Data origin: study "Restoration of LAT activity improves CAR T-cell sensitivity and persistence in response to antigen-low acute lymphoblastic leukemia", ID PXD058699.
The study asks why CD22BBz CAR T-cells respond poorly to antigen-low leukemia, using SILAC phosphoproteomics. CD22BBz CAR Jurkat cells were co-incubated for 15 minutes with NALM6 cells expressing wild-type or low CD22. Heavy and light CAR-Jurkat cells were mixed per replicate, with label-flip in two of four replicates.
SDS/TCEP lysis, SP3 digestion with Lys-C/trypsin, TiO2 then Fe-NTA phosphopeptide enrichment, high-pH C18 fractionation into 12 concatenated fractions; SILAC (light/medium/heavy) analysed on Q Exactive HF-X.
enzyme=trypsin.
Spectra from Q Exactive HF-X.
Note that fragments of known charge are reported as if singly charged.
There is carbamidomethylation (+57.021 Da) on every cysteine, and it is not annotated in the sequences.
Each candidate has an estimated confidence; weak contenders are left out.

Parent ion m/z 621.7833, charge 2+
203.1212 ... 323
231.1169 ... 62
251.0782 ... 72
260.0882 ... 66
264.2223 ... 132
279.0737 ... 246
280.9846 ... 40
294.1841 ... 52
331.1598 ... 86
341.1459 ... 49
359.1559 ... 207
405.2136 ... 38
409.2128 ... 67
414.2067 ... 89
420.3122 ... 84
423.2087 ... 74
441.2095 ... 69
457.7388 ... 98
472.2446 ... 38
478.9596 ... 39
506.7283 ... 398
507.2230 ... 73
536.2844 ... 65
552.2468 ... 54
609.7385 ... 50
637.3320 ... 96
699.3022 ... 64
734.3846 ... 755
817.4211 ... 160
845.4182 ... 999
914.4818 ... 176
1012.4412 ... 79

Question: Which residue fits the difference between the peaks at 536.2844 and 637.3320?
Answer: The gap equals 101.0476 and corresponds to threonine (T), which has a residue mass of 101.0477.

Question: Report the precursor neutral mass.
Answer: First m/z − 1.00728, then × 2: 1241.552 Da.

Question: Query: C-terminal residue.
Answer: Lysine, K.

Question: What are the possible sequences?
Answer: VMPT[+79.9663]PTNQFK (0.99)

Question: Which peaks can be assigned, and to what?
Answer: y6 (734.3846); y8++ (506.7283); a2 (203.1212); int. PT[+79.9663] (279.0737); y8-H3PO4 (914.4818); y7-H3PO4 (817.4211); y8-H3PO4++ (457.7388); y5 (637.3320); int. PT[+79.9663]-CO (251.0782); int. PTNQ (441.2095); y7-H3PO4++ (409.2128); y4 (536.2844); b2 (231.1169); y2 (294.1841); y3-NH3 (405.2136)

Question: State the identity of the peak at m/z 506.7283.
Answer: At m/z 506.7283 the ion is y8++, which denotes the last 8 residues (PTPTNQFK), charge 2+.

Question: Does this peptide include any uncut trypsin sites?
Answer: No, none.